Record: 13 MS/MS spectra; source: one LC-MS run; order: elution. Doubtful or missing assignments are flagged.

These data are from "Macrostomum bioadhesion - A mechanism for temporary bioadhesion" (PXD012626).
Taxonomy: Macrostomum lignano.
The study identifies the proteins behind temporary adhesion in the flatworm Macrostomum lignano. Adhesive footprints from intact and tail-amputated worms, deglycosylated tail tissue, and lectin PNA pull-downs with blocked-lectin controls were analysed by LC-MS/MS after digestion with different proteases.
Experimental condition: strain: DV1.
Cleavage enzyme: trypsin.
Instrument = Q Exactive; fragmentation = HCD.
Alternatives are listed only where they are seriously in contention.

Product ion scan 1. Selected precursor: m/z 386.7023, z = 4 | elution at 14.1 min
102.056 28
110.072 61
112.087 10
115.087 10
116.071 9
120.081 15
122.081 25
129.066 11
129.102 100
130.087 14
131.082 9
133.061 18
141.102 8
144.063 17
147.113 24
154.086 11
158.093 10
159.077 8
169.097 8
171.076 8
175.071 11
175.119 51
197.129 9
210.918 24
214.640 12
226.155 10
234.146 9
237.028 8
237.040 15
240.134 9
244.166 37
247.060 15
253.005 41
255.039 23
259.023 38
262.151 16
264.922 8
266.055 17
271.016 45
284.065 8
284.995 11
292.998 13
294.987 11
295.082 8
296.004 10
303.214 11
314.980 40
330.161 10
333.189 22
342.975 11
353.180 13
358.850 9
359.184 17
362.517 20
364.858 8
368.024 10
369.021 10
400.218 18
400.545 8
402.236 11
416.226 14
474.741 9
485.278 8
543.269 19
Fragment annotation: 175.119 (y1 +R), 303.214 (y2 +K), 474.741 (y8 2+), 543.269 (y9 2+ +H), 362.517 (y9 3+), 158.093 (y1-NH3), 102.056 (E immonium), 110.072 (H immonium), 112.087 (R-NH3 immonium)
Peptide: DQVIHDDSAEKKR isolated at M+3 - 0.45; alternatively something unlisted - 0.55

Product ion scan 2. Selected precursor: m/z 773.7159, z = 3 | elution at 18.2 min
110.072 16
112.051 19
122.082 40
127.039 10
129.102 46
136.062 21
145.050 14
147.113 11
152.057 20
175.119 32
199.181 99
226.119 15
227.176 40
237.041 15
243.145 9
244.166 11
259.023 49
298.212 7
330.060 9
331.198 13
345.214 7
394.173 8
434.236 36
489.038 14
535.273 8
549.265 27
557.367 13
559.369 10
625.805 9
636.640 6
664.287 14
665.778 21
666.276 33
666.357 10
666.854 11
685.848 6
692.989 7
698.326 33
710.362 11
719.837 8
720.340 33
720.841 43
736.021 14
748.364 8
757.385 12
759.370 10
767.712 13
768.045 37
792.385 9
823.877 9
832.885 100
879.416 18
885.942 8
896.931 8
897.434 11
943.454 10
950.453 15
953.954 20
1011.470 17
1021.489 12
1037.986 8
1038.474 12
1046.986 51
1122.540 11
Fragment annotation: no ion series assigned
Peptide: no reliable match

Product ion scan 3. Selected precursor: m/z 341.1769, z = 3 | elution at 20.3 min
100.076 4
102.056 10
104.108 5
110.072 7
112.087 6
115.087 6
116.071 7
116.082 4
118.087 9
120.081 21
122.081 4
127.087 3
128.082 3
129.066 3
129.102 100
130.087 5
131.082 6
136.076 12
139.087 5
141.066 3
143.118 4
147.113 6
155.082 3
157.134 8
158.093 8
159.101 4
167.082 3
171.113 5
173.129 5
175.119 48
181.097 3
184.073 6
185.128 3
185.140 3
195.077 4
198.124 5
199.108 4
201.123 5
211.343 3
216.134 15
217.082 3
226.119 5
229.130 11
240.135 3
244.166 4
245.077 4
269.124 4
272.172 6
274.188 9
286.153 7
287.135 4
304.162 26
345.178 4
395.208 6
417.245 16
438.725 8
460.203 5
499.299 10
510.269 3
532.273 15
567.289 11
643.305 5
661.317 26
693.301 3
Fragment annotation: no ion series assigned
Peptide: no reliable match

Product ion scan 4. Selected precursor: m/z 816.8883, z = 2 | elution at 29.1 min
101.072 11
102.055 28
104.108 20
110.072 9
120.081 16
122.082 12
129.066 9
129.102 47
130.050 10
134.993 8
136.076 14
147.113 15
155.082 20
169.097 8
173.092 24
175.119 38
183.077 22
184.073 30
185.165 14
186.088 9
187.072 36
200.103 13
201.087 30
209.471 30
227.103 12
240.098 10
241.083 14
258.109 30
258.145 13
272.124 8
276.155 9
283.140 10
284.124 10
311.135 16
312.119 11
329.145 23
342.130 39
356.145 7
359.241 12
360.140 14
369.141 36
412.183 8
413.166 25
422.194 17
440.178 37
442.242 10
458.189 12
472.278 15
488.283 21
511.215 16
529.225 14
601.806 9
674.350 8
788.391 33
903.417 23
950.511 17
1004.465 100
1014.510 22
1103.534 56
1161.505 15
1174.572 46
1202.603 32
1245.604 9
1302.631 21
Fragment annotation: 175.119 (y1 +R), 359.241 (y3 +AI), 488.283 (y4 +E), 674.350 (y6 +AD), 788.391 (y7 +N), 903.417 (y8 +D), 1004.465 (y9 +T), 1103.534 (y10 +V), 1174.572 (y11 +A), 1245.604 (y12 +A), 1302.631 (y13 +G), 201.087 (b2 +EA), 458.189 (b5 +EGA), 529.225 (b6 +A), 183.077 (b2-H2O), 312.119 (b3-H2O), 369.141 (b4-H2O), 440.178 (b5-H2O), 511.215 (b6-H2O), 102.055 (a1), 173.092 (a2), 101.072 (internal GA-CO), 129.066 (internal GA), 186.088 (internal NA), 187.072 (internal EG), 200.103 (internal GAA), 240.098 (internal AEG-H2O), 258.109 (internal AEG), 329.145 (internal AEGA)
Peptide: EAEGAAVTDNADEAIR isolated at M+1 - 0.90
Chemical formula: C65H106N20O29 | Calculated monoisotopic mass: 1630.7435 Da

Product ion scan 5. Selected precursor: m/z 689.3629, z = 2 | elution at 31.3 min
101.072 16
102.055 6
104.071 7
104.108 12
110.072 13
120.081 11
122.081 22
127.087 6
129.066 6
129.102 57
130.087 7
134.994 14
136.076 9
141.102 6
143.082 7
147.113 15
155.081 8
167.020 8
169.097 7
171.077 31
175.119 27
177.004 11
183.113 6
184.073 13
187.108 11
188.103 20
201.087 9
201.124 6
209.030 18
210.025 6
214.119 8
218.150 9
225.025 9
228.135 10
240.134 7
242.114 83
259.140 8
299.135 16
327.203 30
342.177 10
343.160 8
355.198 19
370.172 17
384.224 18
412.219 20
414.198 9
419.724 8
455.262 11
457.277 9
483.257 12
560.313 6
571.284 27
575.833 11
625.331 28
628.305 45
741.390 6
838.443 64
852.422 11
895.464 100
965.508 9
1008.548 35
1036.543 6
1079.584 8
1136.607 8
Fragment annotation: 175.119 (y1 +R), 571.284 (y5), 628.305 (y6 +G), 741.390 (y7 +I), 838.443 (y8 +P), 419.724 (y8 2+), 895.464 (y9 +G), 1008.548 (y10 +L), 1079.584 (y11 +A), 1136.607 (y12 +G), 625.331 (y13 2+ +P[Oxidation]), 129.066 (b2 +GA), 242.114 (b3 +P[Oxidation]), 299.135 (b4 +G), 370.172 (b5 +A), 483.257 (b6 +L), 101.072 (a2), 214.119 (a3), 342.177 (a5), 455.262 (a6), 127.087 (internal GP-CO), 143.082 (internal P[Oxidation]G-CO), 155.081 (internal GP), 171.077 (internal P[Oxidation]G), 355.198 (internal P[Oxidation]GAL), 412.219 (internal P[Oxidation]GALG), 102.055 (E immonium)
Peptide: GAP[Oxidation]GALGPIGPP[Oxidation]GER - 0.70; alternatively something unlisted - 0.30

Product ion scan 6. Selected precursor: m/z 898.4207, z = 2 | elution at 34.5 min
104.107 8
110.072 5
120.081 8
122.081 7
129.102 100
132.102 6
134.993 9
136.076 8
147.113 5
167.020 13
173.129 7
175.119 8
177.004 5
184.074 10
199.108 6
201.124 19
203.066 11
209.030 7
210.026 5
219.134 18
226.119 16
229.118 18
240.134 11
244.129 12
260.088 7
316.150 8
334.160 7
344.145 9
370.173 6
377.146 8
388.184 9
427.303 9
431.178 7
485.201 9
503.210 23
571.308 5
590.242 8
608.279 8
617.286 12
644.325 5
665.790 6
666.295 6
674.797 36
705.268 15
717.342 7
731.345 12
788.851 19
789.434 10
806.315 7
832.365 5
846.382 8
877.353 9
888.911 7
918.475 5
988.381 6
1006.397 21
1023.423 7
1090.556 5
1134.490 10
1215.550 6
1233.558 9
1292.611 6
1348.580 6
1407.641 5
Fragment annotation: 132.102 (y1 +I), 219.134 (y2 +S), 334.160 (y3 +D), 789.434 (y7), 918.475 (y8 +E), 1090.556 (y10 +TA), 1292.611 (y12 +SD), 1407.641 (y13 +D), 260.088 (b3 +SGD), 388.184 (b4 +K), 503.210 (b5 +D), 590.242 (b6 +S), 705.268 (b7 +D), 806.315 (b8 +T), 877.353 (b9 +A), 1006.397 (b10 +E), 1134.490 (b11 +K), 1233.558 (b12 +V), 617.286 (b12 2+), 1348.580 (b13 +D), 674.797 (b13 2+), 731.345 (b14 2+ +I), 788.851 (b15 2+ +D), 832.365 (b16 2+ +S), 201.124 (y2-H2O), 316.150 (y3-H2O), 370.173 (b4-H2O), 485.201 (b5-H2O), 988.381 (b10-H2O), 1215.550 (b12-H2O), 608.279 (b12-H2O 2+), 665.790 (b13-H2O 2+), 888.911 (p-H2O 2+), 203.066 (internal DS), 229.118 (internal DI), 244.129 (internal DK), 344.145 (internal DID), 431.178 (internal DIDS), 666.295 (b13-H2O 2+ iso1)
Peptide: SGDKDSDTAEKVDIDSI isolated at M+1 - 0.99
Chemical formula: C72H119N19O34 | Calculated monoisotopic mass: 1793.8167 Da | Protein match: Uncharacterized protein (BOX15_Mlig000833g2, A0A267GX35)

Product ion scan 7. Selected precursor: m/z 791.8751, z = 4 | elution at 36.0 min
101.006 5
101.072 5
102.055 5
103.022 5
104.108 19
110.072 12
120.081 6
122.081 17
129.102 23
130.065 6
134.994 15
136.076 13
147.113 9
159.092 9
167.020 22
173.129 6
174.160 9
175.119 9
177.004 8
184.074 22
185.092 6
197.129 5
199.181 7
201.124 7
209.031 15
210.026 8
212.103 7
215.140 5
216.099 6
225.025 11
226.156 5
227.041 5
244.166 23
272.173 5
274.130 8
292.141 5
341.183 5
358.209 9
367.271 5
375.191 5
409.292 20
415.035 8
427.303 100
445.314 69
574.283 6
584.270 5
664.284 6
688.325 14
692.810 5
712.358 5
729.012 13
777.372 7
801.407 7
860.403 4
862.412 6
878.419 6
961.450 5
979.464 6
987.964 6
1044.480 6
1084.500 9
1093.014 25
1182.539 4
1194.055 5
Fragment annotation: 147.113 (y1 +K), 244.166 (y2 +P), 358.209 (y3 +N), 574.283 (y5 +TD), 688.325 (y6 +N), 801.407 (y7 +I), 862.412 (y14 2+), 1044.480 (y17 2+ +NSY), 1093.014 (y18 2+ +P), 729.012 (y18 3+), 1194.055 (y20 2+ +TT), 292.141 (b3 +GPH), 664.284 (b6 +GEW), 777.372 (b7 +L), 878.419 (b8 +T), 979.464 (b9 +T), 129.102 (y1-H2O), 226.156 (y2-H2O), 341.183 (y3-NH3), 1084.500 (y18-NH3 2+), 274.130 (b3-H2O), 860.403 (b8-H2O), 961.450 (b9-H2O), 102.055 (E immonium), 110.072 (H immonium), 136.076 (Y immonium), 159.092 (W immonium)
Peptide: GPHGEWLTTPNSYHREEIEEINTDNPK isolated at M+1 - 0.99
Chemical formula: C137H203N39O48 | Calculated monoisotopic mass: 3162.4643 Da

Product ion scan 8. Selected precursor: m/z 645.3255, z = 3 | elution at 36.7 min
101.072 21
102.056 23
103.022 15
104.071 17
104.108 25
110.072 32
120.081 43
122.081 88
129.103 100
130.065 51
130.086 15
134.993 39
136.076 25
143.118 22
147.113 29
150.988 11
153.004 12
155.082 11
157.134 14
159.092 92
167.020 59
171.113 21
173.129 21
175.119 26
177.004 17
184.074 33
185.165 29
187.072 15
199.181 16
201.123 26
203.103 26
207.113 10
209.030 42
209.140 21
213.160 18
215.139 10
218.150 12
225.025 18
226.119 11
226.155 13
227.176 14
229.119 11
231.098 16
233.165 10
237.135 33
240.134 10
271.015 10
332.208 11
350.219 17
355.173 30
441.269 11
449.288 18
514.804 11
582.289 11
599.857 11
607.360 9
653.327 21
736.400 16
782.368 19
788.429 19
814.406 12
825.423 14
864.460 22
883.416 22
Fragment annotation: 147.113 (y1 +K), 218.150 (y2 +A), 582.289 (y5 +SNY), 653.327 (y6 +A), 782.368 (y7 +E), 883.416 (y8 +T), 237.135 (b2 +HV), 350.219 (b3 +I), 449.288 (b4 +V), 607.360 (b6 +TG), 736.400 (b7 +E), 864.460 (b8 +Q), 129.103 (y1-H2O), 130.086 (y1-NH3), 201.123 (y2-NH3), 332.208 (b3-H2O), 209.140 (a2), 101.072 (Q immonium), 102.056 (E immonium), 110.072 (H immonium), 136.076 (Y immonium), 159.092 (W immonium)
Peptide: HVIVTGEQWTEASNYAK isolated at M+1 - 0.99
Chemical formula: C86H129N23O28 | Calculated monoisotopic mass: 1931.9377 Da

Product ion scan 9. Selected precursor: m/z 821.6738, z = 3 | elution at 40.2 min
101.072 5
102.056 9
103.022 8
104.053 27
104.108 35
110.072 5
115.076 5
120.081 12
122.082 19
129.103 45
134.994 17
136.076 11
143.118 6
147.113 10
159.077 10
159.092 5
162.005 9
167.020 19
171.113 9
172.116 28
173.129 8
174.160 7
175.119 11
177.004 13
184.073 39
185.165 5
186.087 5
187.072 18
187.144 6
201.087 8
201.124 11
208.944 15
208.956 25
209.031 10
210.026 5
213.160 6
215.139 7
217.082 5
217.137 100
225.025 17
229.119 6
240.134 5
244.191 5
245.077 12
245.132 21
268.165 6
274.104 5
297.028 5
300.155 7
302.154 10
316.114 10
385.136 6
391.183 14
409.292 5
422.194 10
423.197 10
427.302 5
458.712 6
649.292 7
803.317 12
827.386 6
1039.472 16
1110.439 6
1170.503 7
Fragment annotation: 391.183 (y3 +KED), 827.386 (y7), 1039.472 (y9 +PD), 1170.503 (y10 +M), 245.132 (b2 +ML), 302.154 (b3 +G), 245.077 (y2-H2O), 217.137 (a2), 274.104 (internal SDA), 300.155 (internal LGE), 316.114 (internal GEE), 649.292 (internal PDHDAL), 102.056 (E immonium), 104.053 (M immonium), 110.072 (H immonium)
Peptide: MLGEESDAAEMEMPDHDALKED - 0.90
Chemical formula: C99H155N25O42S3 | Calculated monoisotopic mass: 2461.9924 Da | Precursor mass error: +2.9 ppm

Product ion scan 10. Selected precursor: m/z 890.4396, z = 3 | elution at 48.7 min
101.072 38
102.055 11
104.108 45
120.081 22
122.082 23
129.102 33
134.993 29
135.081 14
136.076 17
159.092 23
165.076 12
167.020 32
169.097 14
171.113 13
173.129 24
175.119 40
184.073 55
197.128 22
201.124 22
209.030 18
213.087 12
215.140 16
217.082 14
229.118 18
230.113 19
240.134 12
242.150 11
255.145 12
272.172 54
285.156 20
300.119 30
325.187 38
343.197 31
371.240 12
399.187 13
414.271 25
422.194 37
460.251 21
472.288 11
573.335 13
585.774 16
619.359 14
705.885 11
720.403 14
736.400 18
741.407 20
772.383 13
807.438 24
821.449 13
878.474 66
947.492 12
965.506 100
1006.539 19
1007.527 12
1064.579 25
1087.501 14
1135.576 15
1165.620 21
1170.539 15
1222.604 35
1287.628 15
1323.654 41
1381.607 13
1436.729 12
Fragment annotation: 175.119 (y1 +R), 272.172 (y2 +P), 371.240 (y3 +V), 472.288 (y4 +T), 619.359 (y5 +F), 720.403 (y6 +T), 821.449 (y7 +T), 878.474 (y8 +G), 965.506 (y9 +S), 1064.579 (y10 +V), 1165.620 (y11 +T), 229.118 (b2 +LD), 772.383 (b7), 1087.501 (b9 +WE), 1287.628 (b11 +TV), 255.145 (y2-NH3), 947.492 (y9-H2O), 1170.539 (b10-H2O), 585.774 (b10-H2O 2+), 201.124 (a2), 101.072 (Q immonium), 102.055 (E immonium), 120.081 (F immonium), 159.092 (W immonium)
Peptide: LDTQKGEWETVSETVSGTTFTVPR isolated at M+1 - 0.99
Chemical formula: C116H182N30O42 | Calculated monoisotopic mass: 2667.3028 Da

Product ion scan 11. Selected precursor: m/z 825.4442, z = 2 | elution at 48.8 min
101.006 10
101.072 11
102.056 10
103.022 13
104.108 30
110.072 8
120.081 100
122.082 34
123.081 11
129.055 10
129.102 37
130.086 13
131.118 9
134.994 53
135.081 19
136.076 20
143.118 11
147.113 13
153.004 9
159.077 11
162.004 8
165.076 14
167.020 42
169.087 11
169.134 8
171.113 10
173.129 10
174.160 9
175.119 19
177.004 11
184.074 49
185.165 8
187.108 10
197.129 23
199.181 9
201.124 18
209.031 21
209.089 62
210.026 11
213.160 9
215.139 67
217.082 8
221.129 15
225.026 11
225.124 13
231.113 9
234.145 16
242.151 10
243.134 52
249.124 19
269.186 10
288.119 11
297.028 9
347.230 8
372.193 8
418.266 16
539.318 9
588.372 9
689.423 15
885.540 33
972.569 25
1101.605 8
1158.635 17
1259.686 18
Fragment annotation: 147.113 (y1 +K), 234.145 (y2 +S), 347.230 (y3 +L), 418.266 (y4 +A), 588.372 (y6 +GL), 689.423 (y7 +T), 885.540 (y9 +PV), 972.569 (y10 +S), 1101.605 (y11 +E), 1158.635 (y12 +G), 1259.686 (y13 +T), 243.134 (b2 +EL), 129.102 (y1-H2O), 130.086 (y1-NH3), 225.124 (b2-H2O), 372.193 (b3-H2O), 102.056 (a1), 215.139 (a2), 242.151 (internal GLA), 288.119 (internal TGE), 539.318 (internal PVTGLA), 120.081 (F immonium)
Peptide: ELFTGESPVTGLALSK isolated at M+1 - 0.99
Chemical formula: C74H121N17O25 | Calculated monoisotopic mass: 1647.8720 Da

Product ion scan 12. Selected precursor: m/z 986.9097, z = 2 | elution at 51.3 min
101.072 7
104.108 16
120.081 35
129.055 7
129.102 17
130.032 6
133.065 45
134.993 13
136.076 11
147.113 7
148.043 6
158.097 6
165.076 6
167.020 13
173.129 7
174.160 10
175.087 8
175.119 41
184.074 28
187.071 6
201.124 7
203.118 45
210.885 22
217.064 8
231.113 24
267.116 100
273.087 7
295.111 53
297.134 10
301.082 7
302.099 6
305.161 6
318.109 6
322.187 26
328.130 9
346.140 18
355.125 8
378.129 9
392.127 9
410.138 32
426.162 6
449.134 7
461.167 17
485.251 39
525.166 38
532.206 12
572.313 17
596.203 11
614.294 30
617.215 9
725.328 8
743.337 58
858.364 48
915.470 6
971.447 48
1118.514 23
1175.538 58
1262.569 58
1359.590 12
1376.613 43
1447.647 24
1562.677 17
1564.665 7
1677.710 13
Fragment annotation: 175.119 (y1 +R), 322.187 (y2 +F), 485.251 (y3 +Y), 614.294 (y4 +E), 743.337 (y5 +E), 858.364 (y6 +D), 971.447 (y7 +L), 1118.514 (y8 +F), 1175.538 (y9 +G), 1262.569 (y10 +S), 1376.613 (y11 +N), 1447.647 (y12 +A), 1562.677 (y13 +D), 1677.710 (y14 +D), 295.111 (b2 +M[Oxidation]F), 410.138 (b3 +D), 525.166 (b4 +D), 596.203 (b5 +A), 305.161 (y2-NH3), 725.328 (y5-H2O), 1359.590 (y11-NH3), 231.113 (b2-CH4SO), 346.140 (b3-CH4SO), 392.127 (b3-H2O), 461.167 (b4-CH4SO), 532.206 (b5-CH4SO), 267.116 (a2), 187.071 (internal DA), 302.099 (internal DDA), 378.129 (internal FDD), 120.081 (F immonium), 136.076 (Y immonium)
Peptide: M[Oxidation]FDDANSGFLDEEYFR isolated at M+1 - 0.99
Chemical formula: C87H118N20O31S | Calculated monoisotopic mass: 1970.7993 Da | Protein match: Uncharacterized protein (BOX15_Mlig010589g1, A0A267DI56)

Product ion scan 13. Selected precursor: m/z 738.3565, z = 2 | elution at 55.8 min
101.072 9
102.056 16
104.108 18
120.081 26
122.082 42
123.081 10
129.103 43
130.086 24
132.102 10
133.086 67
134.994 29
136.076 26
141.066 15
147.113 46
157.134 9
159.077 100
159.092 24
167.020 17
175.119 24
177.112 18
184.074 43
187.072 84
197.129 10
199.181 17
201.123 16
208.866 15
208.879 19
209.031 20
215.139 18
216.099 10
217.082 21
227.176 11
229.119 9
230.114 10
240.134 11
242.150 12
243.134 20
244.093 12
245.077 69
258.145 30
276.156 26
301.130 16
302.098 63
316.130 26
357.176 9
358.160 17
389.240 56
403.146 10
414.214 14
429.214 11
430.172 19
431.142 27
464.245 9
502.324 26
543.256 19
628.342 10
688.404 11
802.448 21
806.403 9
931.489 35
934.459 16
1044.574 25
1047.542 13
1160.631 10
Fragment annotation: 147.113 (y1 +K), 276.156 (y2 +E), 389.240 (y3 +L), 502.324 (y4 +I), 688.404 (y5 +W), 802.448 (y6 +N), 931.489 (y7 +E), 1044.574 (y8 +L), 187.072 (b2 +DA), 302.098 (b3 +D), 431.142 (b4 +E), 129.103 (y1-H2O), 130.086 (y1-NH3), 258.145 (y2-H2O), 159.077 (a2), 403.146 (a4), 357.176 (internal LEN), 358.160 (internal DEL), 414.214 (internal NWI), 430.172 (internal ENW), 543.256 (internal LENW), 102.056 (E immonium), 159.092 (W immonium)
Peptide: DADELENWILEK isolated at M+1 - 0.99
Chemical formula: C65H99N15O24 | Calculated monoisotopic mass: 1473.6987 Da